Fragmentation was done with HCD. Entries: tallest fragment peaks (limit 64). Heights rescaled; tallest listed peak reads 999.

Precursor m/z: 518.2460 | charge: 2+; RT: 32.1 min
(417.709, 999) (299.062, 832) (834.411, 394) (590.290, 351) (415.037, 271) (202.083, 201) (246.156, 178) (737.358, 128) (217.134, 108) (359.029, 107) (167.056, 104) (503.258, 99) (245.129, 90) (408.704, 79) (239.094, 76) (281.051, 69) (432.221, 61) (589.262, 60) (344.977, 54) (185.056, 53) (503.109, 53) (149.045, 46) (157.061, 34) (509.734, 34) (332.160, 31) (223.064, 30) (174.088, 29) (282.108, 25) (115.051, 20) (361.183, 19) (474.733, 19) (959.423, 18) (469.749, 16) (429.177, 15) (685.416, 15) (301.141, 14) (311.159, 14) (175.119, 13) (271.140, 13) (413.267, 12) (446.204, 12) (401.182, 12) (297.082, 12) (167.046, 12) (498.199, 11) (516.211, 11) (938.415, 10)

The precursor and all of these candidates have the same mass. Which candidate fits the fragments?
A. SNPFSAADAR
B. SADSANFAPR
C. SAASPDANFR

Select A (SNPFSAADAR).

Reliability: secure
Ion assignments: {"175.119": "y1", "246.156": "y2", "361.183": "y3", "432.221": "y4", "503.258": "y5", "590.290": "y6", "737.358": "y7", "834.411": "y8", "417.709": "y8++", "474.733": "y9++", "202.083": "b2", "446.204": "b4", "408.704": "y8-H2O++", "185.056": "b2-NH3", "282.108": "b3-NH3", "429.177": "b4-NH3", "516.211": "b5-NH3", "174.088": "a2", "271.140": "a3", "509.734": "prec-NH3++", "217.134": "internal-PF-CO", "245.129": "internal-PF", "332.160": "internal-PFS", "589.262": "internal-PFSAAD"}